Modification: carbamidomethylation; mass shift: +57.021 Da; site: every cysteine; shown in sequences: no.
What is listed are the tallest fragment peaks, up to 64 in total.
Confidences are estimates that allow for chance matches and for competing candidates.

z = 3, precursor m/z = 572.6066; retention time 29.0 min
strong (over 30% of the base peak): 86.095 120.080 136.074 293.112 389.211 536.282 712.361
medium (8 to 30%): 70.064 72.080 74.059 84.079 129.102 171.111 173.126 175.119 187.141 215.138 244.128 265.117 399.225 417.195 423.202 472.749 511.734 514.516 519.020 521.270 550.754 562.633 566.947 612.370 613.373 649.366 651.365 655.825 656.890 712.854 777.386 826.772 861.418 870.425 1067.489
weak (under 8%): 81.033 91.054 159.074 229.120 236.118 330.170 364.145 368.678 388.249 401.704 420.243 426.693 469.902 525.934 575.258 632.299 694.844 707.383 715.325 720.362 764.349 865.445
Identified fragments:
* 136.074 = immonium Y
* 536.282 = y4
* 86.095 = immonium L/I
* 293.112 = b2
* 712.361 = y12^2
* 120.080 = immonium F
* 389.211 = y3
* 265.117 = a2
* 649.366 = y5
* 1067.489 = y9
* 72.080 = immonium V
* 175.119 = y1
* 74.059 = immonium T
* 655.825 = y11^2
* 215.138 = int. TL
* 417.195 = b7-H2O^2
* 244.128 = int. DK
* 764.349 = b6
* 865.445 = y7
* 632.299 = b5-NH3
* 229.120 = int. ID
Proposed sequence: YEIDKDSDTLFVDR, very strong
Mods: none | Monoisotopic mass: 1714.8050 Da | Matched intensity: 60% | Bond coverage: 9 of 13 | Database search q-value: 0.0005 | Protein match: Inorganic pyrophosphatase (ppa, A0ABR6VDP0) | Taxon: Pseudomonas taiwanensis | Observed mass: 1714.798 Da | Order not fixed by the main ion series: Y1-E2, D4-K5, D8-T9, V12-D13

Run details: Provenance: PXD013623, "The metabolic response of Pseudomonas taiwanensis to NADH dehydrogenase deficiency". Species of origin: Pseudomonas taiwanensis. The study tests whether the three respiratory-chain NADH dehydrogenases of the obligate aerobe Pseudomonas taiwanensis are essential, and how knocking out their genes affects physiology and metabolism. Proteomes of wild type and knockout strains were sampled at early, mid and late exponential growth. The proteins had been digested by trypsin. Mass spectrometer used: 6550 iFunnel Q-TOF LC/MS.